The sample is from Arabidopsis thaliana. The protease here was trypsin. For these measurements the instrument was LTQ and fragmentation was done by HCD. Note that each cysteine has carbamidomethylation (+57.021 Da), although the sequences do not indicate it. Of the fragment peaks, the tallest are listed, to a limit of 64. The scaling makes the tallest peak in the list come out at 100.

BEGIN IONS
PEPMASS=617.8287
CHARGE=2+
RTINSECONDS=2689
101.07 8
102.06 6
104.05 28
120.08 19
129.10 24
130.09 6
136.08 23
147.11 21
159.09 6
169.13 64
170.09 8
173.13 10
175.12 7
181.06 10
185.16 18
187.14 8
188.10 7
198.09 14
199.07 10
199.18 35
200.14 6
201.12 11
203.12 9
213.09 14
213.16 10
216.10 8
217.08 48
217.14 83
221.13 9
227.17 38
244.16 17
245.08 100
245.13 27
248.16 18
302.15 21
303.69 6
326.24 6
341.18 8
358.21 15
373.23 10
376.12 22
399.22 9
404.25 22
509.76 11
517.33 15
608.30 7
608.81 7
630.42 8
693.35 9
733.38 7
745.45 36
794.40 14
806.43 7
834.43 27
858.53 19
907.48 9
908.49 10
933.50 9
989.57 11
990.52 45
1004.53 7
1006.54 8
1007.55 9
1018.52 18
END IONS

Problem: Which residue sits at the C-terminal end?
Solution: Lysine, written K.

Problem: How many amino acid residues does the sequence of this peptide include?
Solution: Its length is 11 residues.

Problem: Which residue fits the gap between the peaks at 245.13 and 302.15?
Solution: The two peaks differ by 57.02; this matches glycine (G), residue mass 57.02.

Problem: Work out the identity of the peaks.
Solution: 217.14 -> a(2) | 990.52 -> y(9) | 104.05 -> Imm-M | 245.13 -> b(2) | 834.43 -> y(7) | 129.10 -> y(1)-H2O | 147.11 -> y(1) | 302.15 -> b(3) | 120.08 -> Imm-F | 244.16 -> y(2) | 358.21 -> y(3) | 933.50 -> y(8) | 341.18 -> y(3)-NH3 | 733.38 -> y(6) | 130.09 -> y(1)-NH3

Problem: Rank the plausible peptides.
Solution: LMGVTDFINPK - 99%

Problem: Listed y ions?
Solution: y1, y2, y3, y6, y7, y8 and y9.